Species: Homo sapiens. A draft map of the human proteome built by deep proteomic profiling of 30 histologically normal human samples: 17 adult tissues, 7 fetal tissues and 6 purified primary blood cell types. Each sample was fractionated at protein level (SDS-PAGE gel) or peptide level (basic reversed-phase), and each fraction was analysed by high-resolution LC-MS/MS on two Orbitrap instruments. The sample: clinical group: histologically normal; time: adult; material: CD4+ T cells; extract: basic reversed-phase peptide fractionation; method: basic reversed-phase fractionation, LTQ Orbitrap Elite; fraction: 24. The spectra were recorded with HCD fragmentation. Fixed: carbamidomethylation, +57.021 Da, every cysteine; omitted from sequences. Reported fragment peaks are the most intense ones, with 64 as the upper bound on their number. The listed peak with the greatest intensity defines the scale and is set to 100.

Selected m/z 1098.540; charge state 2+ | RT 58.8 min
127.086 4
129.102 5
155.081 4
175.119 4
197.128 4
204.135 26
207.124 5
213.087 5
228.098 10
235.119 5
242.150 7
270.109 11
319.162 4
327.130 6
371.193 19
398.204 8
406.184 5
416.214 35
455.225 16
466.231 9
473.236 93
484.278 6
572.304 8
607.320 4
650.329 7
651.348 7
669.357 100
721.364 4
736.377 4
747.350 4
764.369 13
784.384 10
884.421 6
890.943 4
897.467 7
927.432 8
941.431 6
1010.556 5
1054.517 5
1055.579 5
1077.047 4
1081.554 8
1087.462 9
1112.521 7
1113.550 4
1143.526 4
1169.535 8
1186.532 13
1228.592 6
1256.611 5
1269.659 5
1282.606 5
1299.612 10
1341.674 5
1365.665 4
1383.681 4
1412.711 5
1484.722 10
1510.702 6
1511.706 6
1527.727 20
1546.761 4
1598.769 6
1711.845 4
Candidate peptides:
1. [+43.0058]-TTLGPHNYCVILDPVGPDGK - confident, 99%
Modified residues: carbamylation on the N-terminus | Calculated mass: 2195.0681 Da | Bond coverage: 14 of 19 | Protein match: Major vault protein (MVP, Q14764) | Protein's organism: Homo sapiens | Residues the ladder does not order: T1-G4, P5-H6, G19-K20
What each peak is: [(127.086, "internal-GP-CO"), (129.102, "y1-H2O+"), (155.081, "internal-GP"), (197.128, "internal-PV"), (204.135, "y2+"), (207.124, "internal-PH-CO"), (213.087, "internal-DP"), (228.098, "b2-H2O+"), (235.119, "internal-PH"), (270.109, "internal-GPD"), (319.162, "y3+"), (327.130, "internal-GPDG"), (398.204, "b4-H2O+"), (406.184, "internal-GPHN"), (416.214, "b4+"), (455.225, "y5-H2O+"), (466.231, "internal-PVGPD"), (473.236, "y5+"), (572.304, "y6+"), (650.329, "b6+"), (651.348, "y7-H2O+"), (669.357, "y7+"), (736.377, "a7+"), (747.350, "b7-NH3+"), (764.369, "b7+"), (784.384, "y8+"), (890.943, "b16++"), (897.467, "y9+"), (927.432, "b8+"), (1010.556, "y10+"), (1087.462, "b9+"), (1186.532, "b10+"), (1269.659, "y12+"), (1299.612, "b11+"), (1412.711, "b12+"), (1510.702, "b13-NH3+"), (1511.706, "b13-NH3+ isotope"), (1527.727, "b13+"), (1546.761, "y14+")]